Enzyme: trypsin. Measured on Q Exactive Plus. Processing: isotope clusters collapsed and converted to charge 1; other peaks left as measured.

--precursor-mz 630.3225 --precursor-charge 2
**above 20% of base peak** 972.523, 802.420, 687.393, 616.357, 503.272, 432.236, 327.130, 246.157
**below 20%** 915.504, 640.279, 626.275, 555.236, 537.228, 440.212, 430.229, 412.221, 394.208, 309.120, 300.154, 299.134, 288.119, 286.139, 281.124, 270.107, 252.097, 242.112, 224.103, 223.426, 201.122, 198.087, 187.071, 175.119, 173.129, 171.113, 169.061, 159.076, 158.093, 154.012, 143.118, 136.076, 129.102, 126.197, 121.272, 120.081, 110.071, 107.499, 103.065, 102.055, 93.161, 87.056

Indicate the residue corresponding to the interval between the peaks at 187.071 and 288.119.
For a gap of 101.048, the match is threonine (T), with residue mass 101.048.

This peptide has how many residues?
Its length is 12 residues.

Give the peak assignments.
102.055,a(1)
143.118,internal-GL-CO
158.093,y(1)-NH3
159.076,a(2)
169.061,b(2)-H2O
171.113,internal-GL
175.119,y(1)
187.071,b(2)
246.157,y(2)
270.107,b(3)-H2O
286.139,internal-GLD
288.119,b(3)
300.154,internal-LDA
327.130,b(4)-H2O
432.236,y(3)
440.212,b(5)-H2O
503.272,y(4)
555.236,b(6)-H2O
616.357,y(5)
626.275,b(7)-H2O
687.393,y(6)
802.420,y(7)
915.504,y(8)
972.523,y(9)

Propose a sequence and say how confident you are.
{"EGTGLDAIAWAR": "very high, 99%"}